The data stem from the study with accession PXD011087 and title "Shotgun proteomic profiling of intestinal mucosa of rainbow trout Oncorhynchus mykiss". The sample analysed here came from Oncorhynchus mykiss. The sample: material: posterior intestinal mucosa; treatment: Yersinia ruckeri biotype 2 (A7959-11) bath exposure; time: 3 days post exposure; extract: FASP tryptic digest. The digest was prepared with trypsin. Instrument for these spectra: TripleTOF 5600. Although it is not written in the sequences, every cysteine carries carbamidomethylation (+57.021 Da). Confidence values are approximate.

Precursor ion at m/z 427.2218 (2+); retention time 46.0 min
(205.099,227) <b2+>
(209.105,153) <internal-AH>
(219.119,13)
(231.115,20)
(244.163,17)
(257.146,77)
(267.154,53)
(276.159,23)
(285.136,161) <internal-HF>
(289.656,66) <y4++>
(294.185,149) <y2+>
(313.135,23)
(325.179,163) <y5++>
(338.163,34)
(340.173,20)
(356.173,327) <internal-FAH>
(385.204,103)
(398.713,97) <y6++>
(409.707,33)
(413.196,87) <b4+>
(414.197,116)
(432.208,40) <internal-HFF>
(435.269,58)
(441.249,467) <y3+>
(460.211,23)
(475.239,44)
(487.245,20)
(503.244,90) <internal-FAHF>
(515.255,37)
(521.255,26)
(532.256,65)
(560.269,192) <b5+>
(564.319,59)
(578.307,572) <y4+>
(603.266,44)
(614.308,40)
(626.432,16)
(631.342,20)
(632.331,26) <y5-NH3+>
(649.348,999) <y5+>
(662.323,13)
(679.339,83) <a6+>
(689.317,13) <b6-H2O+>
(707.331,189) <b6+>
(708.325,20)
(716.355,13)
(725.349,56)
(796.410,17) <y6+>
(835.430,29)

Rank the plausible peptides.
GFAHFFK (prob. 99%)